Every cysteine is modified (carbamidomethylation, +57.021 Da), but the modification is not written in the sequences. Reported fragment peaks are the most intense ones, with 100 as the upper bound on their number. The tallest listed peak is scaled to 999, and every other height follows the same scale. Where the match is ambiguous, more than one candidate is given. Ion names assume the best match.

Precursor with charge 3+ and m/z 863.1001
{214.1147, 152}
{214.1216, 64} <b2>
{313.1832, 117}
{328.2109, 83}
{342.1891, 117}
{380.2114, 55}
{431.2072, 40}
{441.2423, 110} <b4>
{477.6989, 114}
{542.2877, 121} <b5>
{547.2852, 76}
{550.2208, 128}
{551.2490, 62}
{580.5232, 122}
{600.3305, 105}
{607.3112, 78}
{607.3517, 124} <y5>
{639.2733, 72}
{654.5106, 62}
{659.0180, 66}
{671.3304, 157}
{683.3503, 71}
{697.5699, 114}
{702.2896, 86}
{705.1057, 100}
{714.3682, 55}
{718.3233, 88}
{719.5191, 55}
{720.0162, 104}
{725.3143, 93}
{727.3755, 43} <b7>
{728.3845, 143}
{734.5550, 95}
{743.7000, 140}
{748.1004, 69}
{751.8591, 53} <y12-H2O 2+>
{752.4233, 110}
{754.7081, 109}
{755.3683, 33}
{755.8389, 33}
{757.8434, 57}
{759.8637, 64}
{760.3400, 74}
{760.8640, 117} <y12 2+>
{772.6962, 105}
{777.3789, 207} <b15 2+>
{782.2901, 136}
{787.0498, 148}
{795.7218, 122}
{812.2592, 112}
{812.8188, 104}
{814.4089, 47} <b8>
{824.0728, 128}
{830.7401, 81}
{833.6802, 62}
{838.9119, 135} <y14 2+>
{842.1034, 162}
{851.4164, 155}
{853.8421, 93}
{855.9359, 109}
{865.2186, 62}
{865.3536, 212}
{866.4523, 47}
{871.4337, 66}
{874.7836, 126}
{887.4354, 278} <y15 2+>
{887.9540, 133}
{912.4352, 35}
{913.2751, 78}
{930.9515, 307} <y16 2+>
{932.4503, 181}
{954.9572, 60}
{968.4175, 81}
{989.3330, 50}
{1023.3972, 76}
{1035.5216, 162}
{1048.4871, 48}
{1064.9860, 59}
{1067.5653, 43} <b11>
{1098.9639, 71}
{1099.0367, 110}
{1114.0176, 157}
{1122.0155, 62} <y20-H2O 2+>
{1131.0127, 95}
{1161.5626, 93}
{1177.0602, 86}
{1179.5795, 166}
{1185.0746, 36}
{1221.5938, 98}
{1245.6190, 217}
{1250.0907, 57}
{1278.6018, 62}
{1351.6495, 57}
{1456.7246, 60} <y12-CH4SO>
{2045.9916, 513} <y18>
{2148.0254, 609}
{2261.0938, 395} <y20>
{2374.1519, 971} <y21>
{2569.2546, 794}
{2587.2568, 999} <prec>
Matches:
- VNLNTGQSPGVKDQDYTYM[Oxidation]ILSK (90%)
PTMs: oxidation on M19 | Elemental formula: C112H179N29O39S | Monoisotopic mass: 2586.2636 Da | Explained intensity: 34% | Cleavages seen: 10 of 22 | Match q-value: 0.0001 | Observed mass: 2586.278 Da

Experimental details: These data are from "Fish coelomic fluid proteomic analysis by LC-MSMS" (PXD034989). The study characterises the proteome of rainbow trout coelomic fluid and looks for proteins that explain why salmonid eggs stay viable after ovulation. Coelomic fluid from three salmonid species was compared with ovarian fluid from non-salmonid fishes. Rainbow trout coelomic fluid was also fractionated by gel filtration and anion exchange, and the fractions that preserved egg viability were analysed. The peptides come from proteins digested with trypsin. Spectra from timsTOF Pro.